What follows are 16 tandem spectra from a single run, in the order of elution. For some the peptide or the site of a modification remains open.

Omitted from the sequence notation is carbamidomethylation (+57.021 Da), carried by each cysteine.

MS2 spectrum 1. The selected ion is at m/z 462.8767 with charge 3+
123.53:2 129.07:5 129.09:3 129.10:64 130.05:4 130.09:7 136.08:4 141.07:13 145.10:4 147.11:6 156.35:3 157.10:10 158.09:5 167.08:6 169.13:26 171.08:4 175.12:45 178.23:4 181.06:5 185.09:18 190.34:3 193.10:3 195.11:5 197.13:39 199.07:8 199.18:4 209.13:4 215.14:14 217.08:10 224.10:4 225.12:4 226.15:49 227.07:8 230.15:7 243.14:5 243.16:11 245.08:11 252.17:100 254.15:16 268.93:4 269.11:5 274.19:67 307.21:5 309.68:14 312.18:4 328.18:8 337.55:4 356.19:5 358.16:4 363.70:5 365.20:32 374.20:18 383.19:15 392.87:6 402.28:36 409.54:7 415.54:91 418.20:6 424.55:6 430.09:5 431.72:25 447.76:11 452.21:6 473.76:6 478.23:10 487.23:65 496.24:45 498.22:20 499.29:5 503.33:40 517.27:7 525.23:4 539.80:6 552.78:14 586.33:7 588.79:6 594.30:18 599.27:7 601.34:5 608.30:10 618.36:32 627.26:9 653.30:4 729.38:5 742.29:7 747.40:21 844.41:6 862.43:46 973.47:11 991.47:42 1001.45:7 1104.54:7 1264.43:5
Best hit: TT[+79.9663]IEDEDTKVR [more likely than not]; alternatively T[+79.9663]TIEDEDTKVR [less likely]
The site of the modification is ambiguous.
Protein's organism: Mus musculus
Fragment annotation (top candidate):
y4++ 252.17
y2 274.19
y8-H2O++ 487.23
y7 862.43
y1 175.12
y8++ 496.24
y8 991.47
y4 503.33
y3 402.28
y6-H2O++ 365.20
y5 618.36
y7++ 431.72
y6 747.40
b2-H3PO4 185.09
y10-H3PO4++ 594.30
y6++ 374.20
y5++ 309.68
y9++ 552.78
int IE-CO 215.14
int ED 245.08
y4-H2O++ 243.16
int DT 217.08
int ED-H2O 227.07
int DT-H2O 199.07
y7-H2O 844.41
int IE 243.14
y5-NH3 601.34
y1-NH3 158.09
int IE-H2O 225.12

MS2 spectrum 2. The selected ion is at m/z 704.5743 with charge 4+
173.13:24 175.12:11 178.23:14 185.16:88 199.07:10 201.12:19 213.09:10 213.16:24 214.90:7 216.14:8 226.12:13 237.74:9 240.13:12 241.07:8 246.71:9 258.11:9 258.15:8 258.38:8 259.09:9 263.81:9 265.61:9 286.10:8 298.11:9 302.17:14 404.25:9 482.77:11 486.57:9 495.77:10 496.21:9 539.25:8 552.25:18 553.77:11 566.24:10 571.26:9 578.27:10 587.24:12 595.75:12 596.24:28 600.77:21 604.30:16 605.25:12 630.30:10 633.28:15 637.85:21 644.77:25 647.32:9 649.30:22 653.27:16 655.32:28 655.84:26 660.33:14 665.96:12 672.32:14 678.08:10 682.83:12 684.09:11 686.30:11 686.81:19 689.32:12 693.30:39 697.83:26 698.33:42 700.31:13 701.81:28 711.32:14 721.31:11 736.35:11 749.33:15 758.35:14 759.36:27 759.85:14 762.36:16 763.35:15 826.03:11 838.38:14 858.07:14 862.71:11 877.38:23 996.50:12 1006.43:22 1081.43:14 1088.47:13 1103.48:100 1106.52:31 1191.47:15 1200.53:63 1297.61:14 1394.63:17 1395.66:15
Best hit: VIQWCTHHKDDPPPPEDDENKEK with an M+1 precursor [about even]; alternatively VIQ[+0.9840]WCTHHKDDPPPPEDDENKEK [less likely]
Either deamidation, or the instrument picked a heavier isotope.
Protein's organism: Mus musculus
Fragment annotation (top candidate):
y9 1103.48
a2 185.16
y10 1200.53
y12++ isotope 698.33
b11-H2O++ 701.81
b12++ 759.36
y12++ 697.83
b2 213.16
y7 877.38
y11++ 649.30
y8 1006.43
y10++ 600.77
y9++ 552.25
y12 1394.63
y6 762.36
y11 1297.61
y12-NH3++ 689.32
b14+++ 571.26
int HKDD 496.21
y3 404.25
y2-H2O 258.15

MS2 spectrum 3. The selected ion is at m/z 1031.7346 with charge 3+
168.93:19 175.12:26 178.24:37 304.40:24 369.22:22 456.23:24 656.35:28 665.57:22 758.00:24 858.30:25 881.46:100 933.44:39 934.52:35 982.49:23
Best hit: EMQDKAES[+79.9663]ES[+79.9663]DGQAEETADPQSLHSGR with an M+1 precursor [less likely]; alternatively EMQDKAESES[+79.9663]DGQAEET[+79.9663]ADPQSLHSGR with an M+1 precursor [less likely]; alternatively EMQDKAES[+79.9663]ESDGQAEET[+79.9663]ADPQSLHSGR with an M+1 precursor [less likely]
The site of the modification is ambiguous.
Fragment annotation (top candidate):
y8 881.46
y6 656.35
y1 175.12
y4 456.23

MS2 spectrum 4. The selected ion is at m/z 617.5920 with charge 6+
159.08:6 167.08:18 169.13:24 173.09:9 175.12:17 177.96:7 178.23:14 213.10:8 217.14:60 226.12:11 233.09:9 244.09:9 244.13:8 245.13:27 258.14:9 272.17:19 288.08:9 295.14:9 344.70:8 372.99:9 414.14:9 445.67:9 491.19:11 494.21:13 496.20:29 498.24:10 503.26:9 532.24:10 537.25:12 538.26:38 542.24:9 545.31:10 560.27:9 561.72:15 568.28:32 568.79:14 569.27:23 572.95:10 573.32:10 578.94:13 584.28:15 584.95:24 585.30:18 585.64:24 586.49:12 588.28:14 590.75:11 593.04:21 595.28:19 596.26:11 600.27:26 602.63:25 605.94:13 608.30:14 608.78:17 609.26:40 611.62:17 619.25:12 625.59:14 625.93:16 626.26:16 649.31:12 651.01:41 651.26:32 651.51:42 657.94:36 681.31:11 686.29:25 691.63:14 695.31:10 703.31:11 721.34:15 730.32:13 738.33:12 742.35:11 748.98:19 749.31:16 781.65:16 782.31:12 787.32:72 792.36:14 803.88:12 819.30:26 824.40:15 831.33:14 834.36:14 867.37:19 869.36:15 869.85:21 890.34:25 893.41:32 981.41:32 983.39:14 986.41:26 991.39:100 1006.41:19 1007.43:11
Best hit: KNMYSGGENVQMN[+0.9840]GDTPHDGGHGGGGHGDCEELQR with an M+2 precursor [more likely than not]; alternatively KNMYSGGENVQMNGDTPHDGGHGGGGHGDCEELQR with an M+3 precursor [less likely]; alternatively KNMYSGGENVQ[+0.9840]MNGDTPHDGGHGGGGHGDCEELQR with an M+2 precursor [less likely]
Either deamidation, or the instrument picked a heavier isotope.
Protein's organism: Mus musculus
Fragment annotation (top candidate):
y23+++ 787.32
b4 isotope 538.26
y19+++ 657.94
b9 981.41
y19++ 986.41
y13++ 686.29
y17++ isotope 869.85
b8 867.37
y8 1006.41
y22+++ 748.98
y1 175.12
y17++ 869.36
y20+++ 691.63
y18+++ 625.59
b7 738.33
b4 537.25
b6 681.31
b2-NH3 226.12
b11-NH3++ 596.26
b10-NH3++ 532.24
y4 545.31
int GGE 244.09
int N[+0.9840]GD 288.08

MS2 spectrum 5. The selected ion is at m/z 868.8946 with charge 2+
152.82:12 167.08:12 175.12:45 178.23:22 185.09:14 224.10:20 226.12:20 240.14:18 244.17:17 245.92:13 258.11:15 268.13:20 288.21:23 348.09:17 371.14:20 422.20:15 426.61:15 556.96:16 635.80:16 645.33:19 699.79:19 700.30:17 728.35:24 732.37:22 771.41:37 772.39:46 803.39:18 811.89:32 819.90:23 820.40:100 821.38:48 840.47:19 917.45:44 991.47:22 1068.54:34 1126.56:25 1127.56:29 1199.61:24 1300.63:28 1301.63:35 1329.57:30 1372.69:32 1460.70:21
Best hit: S[+79.9663]PTATMNNTHSNILR [highly likely]; alternatively SPT[+79.9663]ATMNNTHSNILR [less likely]
The site of the modification is ambiguous.
Modifications: phosphorylation on S1; Theoretical neutral mass: 1735.7713 Da; Protein's organism: Mus musculus; Cleavage: one end was not made by the enzyme
Fragment annotation (top candidate):
y1 175.12
y11 isotope 1301.63
y9 1068.54
y11 1300.63
y13-NH3++ 728.35
y10 1199.61
parent-H3PO4++ 819.90
y2 288.21
b3-H3PO4 268.13
y7 840.47
b3-H2O 348.09
b2-H3PO4 167.08

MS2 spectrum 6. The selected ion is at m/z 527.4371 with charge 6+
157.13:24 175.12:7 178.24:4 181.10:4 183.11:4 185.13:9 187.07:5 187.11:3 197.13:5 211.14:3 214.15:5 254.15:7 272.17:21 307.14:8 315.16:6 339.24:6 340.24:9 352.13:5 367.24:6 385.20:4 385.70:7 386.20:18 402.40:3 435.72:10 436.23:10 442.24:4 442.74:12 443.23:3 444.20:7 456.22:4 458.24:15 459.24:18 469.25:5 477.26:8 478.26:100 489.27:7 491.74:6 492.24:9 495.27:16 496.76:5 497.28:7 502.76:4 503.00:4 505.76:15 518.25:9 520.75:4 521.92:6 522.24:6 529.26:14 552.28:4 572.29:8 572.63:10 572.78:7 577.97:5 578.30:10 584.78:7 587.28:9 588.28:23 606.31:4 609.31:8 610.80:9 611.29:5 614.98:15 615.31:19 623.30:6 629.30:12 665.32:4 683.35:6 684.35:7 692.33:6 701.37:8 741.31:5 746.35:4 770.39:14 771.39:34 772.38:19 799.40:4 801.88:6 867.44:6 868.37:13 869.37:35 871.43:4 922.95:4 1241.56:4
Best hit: QLQQQREEKEQHGLQLQGEVSQLHCK with an M+1 precursor [more likely than not]
Fragment annotation:
y6 772.38
y9++ 529.26
y13++ 770.39
y7++ 436.23
b14+++ 578.30
y8-NH3++ 492.24
y2 307.14
b17+++ 701.37
b5-NH3 609.31
y3 444.20
y10-NH3++ 584.78
y8-H2O++ 491.74
b13-NH3++ 801.88
y15++ 867.44
a2 214.15
y16-NH3++ 922.95
y7 871.43
b8++ 520.75

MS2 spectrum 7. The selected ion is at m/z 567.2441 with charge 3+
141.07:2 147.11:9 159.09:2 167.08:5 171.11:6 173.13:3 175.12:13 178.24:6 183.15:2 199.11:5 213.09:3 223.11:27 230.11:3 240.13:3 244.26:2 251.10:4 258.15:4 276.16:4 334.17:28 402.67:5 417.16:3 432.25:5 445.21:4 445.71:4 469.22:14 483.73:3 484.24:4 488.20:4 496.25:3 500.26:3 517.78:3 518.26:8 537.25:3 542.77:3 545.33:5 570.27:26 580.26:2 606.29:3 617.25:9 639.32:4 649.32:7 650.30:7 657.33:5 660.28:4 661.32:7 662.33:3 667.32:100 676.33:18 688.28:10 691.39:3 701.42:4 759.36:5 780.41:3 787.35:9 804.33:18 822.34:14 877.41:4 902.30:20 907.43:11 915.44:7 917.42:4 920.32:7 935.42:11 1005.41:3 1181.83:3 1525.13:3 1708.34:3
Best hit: SYSSRN[+0.9840]GS[+79.9663]IPTYMR [more likely than not]
Fragment annotation:
y5 667.32
y5++ 334.17
a2 223.11
y4 570.27
b8-H2O 902.30
y12-H3PO4++ 676.33
b8-H3PO4 822.34
y3 469.22
y1 175.12
b9-H3PO4 935.42
y5-H2O 649.32
b8 920.32
y5-NH3 650.30
int PT-CO 171.11
int PT 199.11
b2 251.10
y6 780.41

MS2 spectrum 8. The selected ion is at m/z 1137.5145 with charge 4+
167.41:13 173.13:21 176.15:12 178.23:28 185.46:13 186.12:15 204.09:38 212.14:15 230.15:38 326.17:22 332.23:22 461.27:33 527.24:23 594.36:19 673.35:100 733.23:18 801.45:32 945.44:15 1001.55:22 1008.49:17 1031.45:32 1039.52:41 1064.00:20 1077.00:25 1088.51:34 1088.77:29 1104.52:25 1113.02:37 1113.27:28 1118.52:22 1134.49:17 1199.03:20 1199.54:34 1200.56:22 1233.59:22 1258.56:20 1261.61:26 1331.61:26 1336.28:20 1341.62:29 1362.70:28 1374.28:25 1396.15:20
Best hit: no confident match

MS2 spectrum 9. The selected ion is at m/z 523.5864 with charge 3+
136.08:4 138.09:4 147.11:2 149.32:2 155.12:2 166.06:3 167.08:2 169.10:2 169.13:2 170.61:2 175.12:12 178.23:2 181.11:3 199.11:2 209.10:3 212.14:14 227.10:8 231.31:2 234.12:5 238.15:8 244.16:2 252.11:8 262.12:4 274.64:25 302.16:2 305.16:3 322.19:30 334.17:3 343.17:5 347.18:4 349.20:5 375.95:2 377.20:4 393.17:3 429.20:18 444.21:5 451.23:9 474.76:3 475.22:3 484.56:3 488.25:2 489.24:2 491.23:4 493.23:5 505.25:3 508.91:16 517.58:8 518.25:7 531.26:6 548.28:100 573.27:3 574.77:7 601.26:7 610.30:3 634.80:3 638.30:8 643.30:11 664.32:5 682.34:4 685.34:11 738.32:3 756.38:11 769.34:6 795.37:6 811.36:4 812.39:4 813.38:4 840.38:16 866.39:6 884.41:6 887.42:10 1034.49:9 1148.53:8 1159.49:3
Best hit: T[-18.0106]SIHNFMAHPEFR [about even]; alternatively TS[-18.0106]IHNFMAHPEFR [about even]
The site of the modification is ambiguous.
Protein's organism: Mus musculus
Fragment annotation (top candidate):
y4 548.28
y2 322.19
y4++ 274.64
y10+++ 429.20
y1 175.12
y10++ 643.30
y6 756.38
y5 685.34
y7 887.42
y3 451.23
y8 1034.49
y9 1148.53
int PE 227.10
int HN 252.11
parent-H2O+++ 517.58
y9++ 574.77
y4-NH3 531.26
b8 884.41
b8-H2O 866.39
b7-H2O 795.37
y7++ 444.21
b6-H2O 664.32
y5++ 343.17
int NF-CO 234.12
b6 682.34
int NF 262.12
int AH-CO 181.11
y2-NH3 305.16
int AH 209.10
y5-H2O++ 334.17
int PE-CO 199.11

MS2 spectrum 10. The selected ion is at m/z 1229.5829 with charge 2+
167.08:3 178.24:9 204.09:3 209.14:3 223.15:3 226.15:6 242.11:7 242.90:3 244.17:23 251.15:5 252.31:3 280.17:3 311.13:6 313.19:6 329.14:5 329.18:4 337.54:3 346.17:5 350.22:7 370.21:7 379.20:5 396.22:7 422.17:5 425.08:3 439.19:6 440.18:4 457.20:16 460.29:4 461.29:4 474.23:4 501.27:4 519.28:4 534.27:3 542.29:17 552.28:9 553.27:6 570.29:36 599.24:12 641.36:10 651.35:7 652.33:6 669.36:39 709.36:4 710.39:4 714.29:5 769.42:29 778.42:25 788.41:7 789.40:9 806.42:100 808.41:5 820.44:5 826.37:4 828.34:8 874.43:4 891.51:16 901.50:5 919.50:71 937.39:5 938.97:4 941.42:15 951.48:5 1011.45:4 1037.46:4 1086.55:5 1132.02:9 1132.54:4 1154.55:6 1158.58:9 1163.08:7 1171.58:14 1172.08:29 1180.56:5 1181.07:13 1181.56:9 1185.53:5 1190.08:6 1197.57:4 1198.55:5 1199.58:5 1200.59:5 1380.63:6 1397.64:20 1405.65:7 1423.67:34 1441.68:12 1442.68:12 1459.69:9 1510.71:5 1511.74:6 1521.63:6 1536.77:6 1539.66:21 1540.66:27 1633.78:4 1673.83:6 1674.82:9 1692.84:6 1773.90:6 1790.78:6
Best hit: PGSSQLVHIPEETQENISTS[+79.9663]PK [highly likely]; alternatively PGSSQLVHIPEETQENIS[+79.9663]TSPK [less likely]
The site of the modification is ambiguous.
Modifications: phosphorylation on S20; Theoretical neutral mass: 2457.1425 Da; Protein's organism: Mus musculus
Fragment annotation (top candidate):
b8 806.42
b9 919.50
b7 669.36
b6 570.29
y13 isotope 1540.66
a8 778.42
y2 244.17
y13 1539.66
a6 542.29
b5 457.20
a9 891.51
y13-H3PO4 isotope 1442.68
y5 599.24
y13-H3PO4 1441.68
a7 641.36
b6-H2O 552.28
b3 242.11
b8-H2O 788.41
b7-H2O 651.35
int LVH 350.22
y2-H2O 226.15
b7-NH3 652.33
b6-NH3 553.27
y3-H3PO4 313.19
b4-H2O 311.13
int HI 251.15
b4 329.14
int PEETQE 714.29
y8-H2O 937.39
y10-H3PO4 1086.55
b9-H2O 901.50
y5-H3PO4 501.27
y7 826.37
int SQL 329.18
int HI-CO 223.15

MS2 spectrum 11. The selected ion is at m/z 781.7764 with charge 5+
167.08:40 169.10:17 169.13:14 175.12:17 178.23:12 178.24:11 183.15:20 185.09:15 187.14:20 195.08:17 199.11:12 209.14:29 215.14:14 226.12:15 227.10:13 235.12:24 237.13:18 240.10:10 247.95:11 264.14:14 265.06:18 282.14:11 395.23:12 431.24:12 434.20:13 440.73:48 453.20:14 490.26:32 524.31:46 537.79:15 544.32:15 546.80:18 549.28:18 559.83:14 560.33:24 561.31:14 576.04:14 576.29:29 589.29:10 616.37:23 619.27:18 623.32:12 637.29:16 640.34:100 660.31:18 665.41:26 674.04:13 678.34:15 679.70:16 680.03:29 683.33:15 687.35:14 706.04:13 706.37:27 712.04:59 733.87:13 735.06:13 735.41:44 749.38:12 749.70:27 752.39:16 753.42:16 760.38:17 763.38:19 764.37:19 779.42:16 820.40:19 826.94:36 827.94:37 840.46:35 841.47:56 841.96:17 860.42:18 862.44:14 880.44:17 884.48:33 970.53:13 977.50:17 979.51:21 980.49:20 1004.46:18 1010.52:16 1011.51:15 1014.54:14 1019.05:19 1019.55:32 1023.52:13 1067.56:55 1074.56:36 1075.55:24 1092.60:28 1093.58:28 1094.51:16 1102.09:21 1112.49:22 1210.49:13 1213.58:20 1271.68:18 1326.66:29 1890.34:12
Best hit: IAKT[+79.9663]PS[+79.9663]PPEEPSPLPS[+79.9663]PTASPNHTLAPASPAPVRPR [more likely than not]; alternatively IAKT[+79.9663]PS[+79.9663]PPEEPS[+79.9663]PLPSPTASPNHTLAPASPAPVRPR [less likely]
The site of the modification is ambiguous.
Fragment annotation (top candidate):
y10++ 524.31
y14++ 735.41
y17++ 884.48
y20++ isotope 1019.55
y20+++ isotope 680.03
y12++ 616.37
b10-H3PO4 1112.49
y22-H3PO4++ 1102.09
y20++ 1019.05
b6-H3PO4 660.31
y1 175.12
b31+++ 1094.51
y20+++ 679.70
y11++ 559.83
y19++ 970.53
b10 1210.49

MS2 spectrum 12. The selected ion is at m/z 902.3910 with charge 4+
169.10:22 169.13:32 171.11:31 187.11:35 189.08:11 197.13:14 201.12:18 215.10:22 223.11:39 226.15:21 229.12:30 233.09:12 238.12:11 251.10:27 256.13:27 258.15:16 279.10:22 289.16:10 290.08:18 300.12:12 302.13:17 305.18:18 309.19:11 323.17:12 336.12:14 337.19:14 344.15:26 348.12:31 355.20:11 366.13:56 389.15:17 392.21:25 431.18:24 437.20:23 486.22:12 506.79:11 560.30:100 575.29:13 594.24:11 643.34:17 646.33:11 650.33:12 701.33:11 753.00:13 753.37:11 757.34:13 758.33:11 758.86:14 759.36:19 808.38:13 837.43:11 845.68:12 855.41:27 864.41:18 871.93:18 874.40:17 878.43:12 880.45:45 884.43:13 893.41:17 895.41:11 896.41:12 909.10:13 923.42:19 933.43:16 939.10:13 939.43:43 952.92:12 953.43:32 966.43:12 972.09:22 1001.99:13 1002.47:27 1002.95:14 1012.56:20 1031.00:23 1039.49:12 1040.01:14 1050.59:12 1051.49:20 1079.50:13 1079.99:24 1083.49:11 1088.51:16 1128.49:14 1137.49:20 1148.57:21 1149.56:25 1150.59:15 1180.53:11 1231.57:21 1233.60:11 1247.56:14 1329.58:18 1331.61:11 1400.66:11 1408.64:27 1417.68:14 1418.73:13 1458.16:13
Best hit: YSDVEVPASVTGHSFAS[+79.9663]DGDSGTCSPLRHSFQK with an M+1 precursor [more likely than not]; alternatively YSDVEVPASVTGHS[+79.9663]FASDGDSGTCSPLRHSFQK with an M+1 precursor [less likely]
The site of the modification is ambiguous.
Protein's organism: Mus musculus
Fragment annotation (top candidate):
b3 366.13
a2 223.11
b3-H2O 348.12
b2 251.10
b11 isotope 1149.56
b11 1148.57
y8 1012.56
y24++ 1329.58
y2-NH3 258.15
y12 1417.68
b2-H2O 233.09
y18-H3PO4++ 966.43
y16++ 896.41
y22-H3PO4++ 1180.53
y5 646.33
y12-NH3 1400.66
y20-H3PO4++ 1083.49
y8++ 506.79
b5 594.24

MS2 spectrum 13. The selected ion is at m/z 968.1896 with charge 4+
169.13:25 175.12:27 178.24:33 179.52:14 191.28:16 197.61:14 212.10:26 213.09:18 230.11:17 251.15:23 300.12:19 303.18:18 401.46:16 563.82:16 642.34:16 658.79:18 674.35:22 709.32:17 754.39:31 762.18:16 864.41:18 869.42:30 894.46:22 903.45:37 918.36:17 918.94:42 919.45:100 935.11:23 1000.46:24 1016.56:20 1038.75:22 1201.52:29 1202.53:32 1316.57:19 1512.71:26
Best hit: SPDPNPVMTDT[+79.9663]PIPRNSQDITPVDNSMDSNIHQR with an M+1 precursor [about even]; alternatively SPDPNPVMTDTPIPRNSQDIT[+79.9663]PVDNSMDSNIHQR with an M+1 precursor [less likely]; alternatively SPDPNPVMTDTPIPRNS[+79.9663]QDITPVDNSMDSNIHQR with an M+1 precursor [less likely]; alternatively SPDPNPVMT[+79.9663]DTPIPRNSQDITPVDNSMDSNIHQR with an M+1 precursor [less likely]
The site of the modification is ambiguous.
Fragment annotation (top candidate):
y10 isotope 1202.53
y6 754.39
y7 869.42
y10 1201.52
y1 175.12
y13 1512.71
y8 1000.46
y11 1316.57
b3 300.12
y11++ 658.79
y2 303.18

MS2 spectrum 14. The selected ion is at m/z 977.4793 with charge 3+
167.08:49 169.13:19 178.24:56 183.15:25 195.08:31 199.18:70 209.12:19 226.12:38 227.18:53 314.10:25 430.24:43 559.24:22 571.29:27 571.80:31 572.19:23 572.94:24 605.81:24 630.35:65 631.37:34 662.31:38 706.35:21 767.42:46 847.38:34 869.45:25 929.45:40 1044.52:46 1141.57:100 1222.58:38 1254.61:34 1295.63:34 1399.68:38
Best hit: LLLDPS[+79.9663]STPTKALN[+0.9840]GAEPNYHSLPSAR [about even]; alternatively LLLDPSST[+79.9663]PTKALNGAEPNYHSLPSAR with an M+1 precursor [less likely]
Fragment annotation (top candidate):
y10 1141.57
a2 199.18
y6 630.35
b2 227.18
y9 1044.52
y7 767.42
y4 430.24
y10++ isotope 571.80
y10++ 571.29

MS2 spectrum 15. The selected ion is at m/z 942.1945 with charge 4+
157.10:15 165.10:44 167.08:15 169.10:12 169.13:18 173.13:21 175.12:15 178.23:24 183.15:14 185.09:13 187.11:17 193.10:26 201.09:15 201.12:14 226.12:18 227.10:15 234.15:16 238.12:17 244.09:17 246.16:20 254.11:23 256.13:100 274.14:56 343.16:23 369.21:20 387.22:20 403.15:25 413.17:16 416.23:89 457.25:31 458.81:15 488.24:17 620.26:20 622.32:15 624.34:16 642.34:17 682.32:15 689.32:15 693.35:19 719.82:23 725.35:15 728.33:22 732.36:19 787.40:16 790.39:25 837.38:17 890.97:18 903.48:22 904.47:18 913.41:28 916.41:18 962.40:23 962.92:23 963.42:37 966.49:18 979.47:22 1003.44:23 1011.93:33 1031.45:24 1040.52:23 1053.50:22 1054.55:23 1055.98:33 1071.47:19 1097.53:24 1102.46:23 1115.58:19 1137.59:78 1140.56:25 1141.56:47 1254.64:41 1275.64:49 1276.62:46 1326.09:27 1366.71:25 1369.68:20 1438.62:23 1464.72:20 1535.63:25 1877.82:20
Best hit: SSVLPSALTTSAPSSAVSVVSSVDPTHASDTGGES[+79.9663]PGSR with an M+1 precursor [about even]; alternatively SSVLPSALTTSAPSSAVSVVSSVDPTHASDT[+79.9663]GGESPGSR with an M+1 precursor [less likely]; alternatively SSVLPSALTTSAPSSAVSVVSSVDPTHAS[+79.9663]DTGGESPGSR with an M+1 precursor [less likely]; alternatively SSVLPSALTTSAPSSAVSVVSS[+79.9663]VDPTHASDTGGESPGSR with an M+1 precursor [less likely]
The site of the modification is ambiguous.
Protein's organism: Mus musculus
Fragment annotation (top candidate):
b3-H2O 256.13
y4 416.23
b3 274.14
y20-H3PO4++ isotope 963.42
y20++ 1011.93
y22-H3PO4++ 1055.98
y19-H3PO4++ 913.41
y15 1535.63
y11-H3PO4 1031.45
y19++ 962.40
y20-H3PO4++ 962.92
int SAPS 343.16
y12-H3PO4 1102.46
y8-H3PO4 728.33
b4 387.22
y13-H3PO4++ 620.26
b4-H2O 369.21
b12 1115.58
int GGE 244.09
b7 642.34
b7-H2O 624.34
y1 175.12

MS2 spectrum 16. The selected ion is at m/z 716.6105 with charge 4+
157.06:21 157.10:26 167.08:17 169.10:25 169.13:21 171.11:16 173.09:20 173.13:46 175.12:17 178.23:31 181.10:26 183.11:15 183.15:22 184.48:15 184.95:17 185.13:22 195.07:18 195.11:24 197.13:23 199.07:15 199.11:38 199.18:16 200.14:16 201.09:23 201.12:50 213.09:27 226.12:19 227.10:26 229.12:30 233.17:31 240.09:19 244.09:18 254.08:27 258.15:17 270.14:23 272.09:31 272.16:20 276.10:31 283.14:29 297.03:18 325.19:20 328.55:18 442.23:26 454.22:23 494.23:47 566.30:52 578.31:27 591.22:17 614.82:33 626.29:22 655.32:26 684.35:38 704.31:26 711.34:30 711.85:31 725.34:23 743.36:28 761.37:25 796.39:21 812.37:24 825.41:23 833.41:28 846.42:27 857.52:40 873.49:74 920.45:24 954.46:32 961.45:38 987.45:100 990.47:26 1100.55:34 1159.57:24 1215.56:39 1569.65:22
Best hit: LPLTRS[+79.9663]QNNFVAILDLPEGEHQYK with an M+1 precursor [less likely]; alternatively LPLT[+79.9663]RSQNNFVAILDLPEGEHQYK with an M+1 precursor [less likely]
The site of the modification is ambiguous.
Fragment annotation (top candidate):
y8 987.45
y8++ 494.23
y10 1215.56
y9 1100.55
parent-H2O++++ 711.85
b12++ 711.34
b8 990.47
y6 761.37
b10++ 626.29
a2 183.15

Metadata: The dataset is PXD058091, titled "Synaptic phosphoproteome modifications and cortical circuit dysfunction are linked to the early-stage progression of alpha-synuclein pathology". This one is from Mus musculus. Cortex homogenized in ammonium bicarbonate with inhibitors, acetone precipitated, reduced/alkylated (iodoethanol), barocycler trypsin digestion, C18 desalting, PolyMAC phosphopeptide enrichment; nanoLC C18 160-min gradient, Orbitrap Fusion Lumos DDA HCD. Recorded for this sample: strain: C57; material: sensorimotor cortex homogenate; treatment: alpha-synuclein preformed fibrils; time: 3 months post-injection; extract: phosphopeptide enrichment (PolyMAC). Enzymatic digestion was performed using trypsin. Instrument used: Orbitrap Fusion Lumos. Fragmentation used: HCD.